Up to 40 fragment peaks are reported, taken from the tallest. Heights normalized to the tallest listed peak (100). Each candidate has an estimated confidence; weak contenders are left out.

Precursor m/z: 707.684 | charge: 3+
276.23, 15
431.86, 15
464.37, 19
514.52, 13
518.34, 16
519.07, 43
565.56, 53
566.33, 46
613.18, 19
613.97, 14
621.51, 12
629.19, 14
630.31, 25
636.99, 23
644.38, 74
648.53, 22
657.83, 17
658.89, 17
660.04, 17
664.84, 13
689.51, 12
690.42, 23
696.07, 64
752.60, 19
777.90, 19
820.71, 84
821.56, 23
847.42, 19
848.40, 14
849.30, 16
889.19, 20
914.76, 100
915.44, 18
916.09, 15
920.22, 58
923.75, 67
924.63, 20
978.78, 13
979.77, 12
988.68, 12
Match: ESQHPVHMVVDTTLRDEK
How sure: 90%
Share of listed intensity explained: 23%
Backbone bonds with an ion: 5 of 17
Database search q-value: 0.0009
Residues whose order the peaks leave open: S2-Q3, P5-D11, T12-D16, E17-K18
Peaks accounted for:
276.23, 15 [y2]
431.86, 15 [y7++]
464.37, 19 [?]
514.52, 13 [?]
518.34, 16 [?]
519.07, 43 [?]
565.56, 53 [?]
566.33, 46 [?]
613.18, 19 [?]
613.97, 14 [?]
621.51, 12 [b11-H2O++]
629.19, 14 [?]
630.31, 25 [b11++]
636.99, 23 [?]
644.38, 74 [?]
648.53, 22 [?]
657.83, 17 [?]
658.89, 17 [?]
660.04, 17 [?]
664.84, 13 [y17+++]
689.51, 12 [?]
690.42, 23 [?]
696.07, 64 [?]
752.60, 19 [?]
777.90, 19 [?]
820.71, 84 [y14++]
821.56, 23 [?]
847.42, 19 [?]
848.40, 14 [?]
849.30, 16 [?]
889.19, 20 [y15++]
914.76, 100 [?]
915.44, 18 [?]
916.09, 15 [?]
920.22, 58 [?]
923.75, 67 [b16++]
924.63, 20 [?]
978.78, 13 [?]
979.77, 12 [?]
988.68, 12 [?]

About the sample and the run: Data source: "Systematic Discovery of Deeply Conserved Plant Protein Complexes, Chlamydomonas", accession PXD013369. This one is from Chlamydomonas reinhardtii. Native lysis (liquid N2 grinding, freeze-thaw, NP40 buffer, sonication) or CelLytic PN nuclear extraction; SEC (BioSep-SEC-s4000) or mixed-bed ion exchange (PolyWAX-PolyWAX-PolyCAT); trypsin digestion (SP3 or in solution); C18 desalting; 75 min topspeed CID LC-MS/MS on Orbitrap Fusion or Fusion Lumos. Conditions of this sample: run type: fraction series; strain: UTEX 2337 (cell wall-less); material: whole cells; extract: nuclear extract (CelLytic PN kit); method: size exclusion fractionation (BioSep-SEC-s4000), Orbitrap Fusion; fraction: 27. Protein cleavage by trypsin. Fragment tolerance: 0.5 m/z.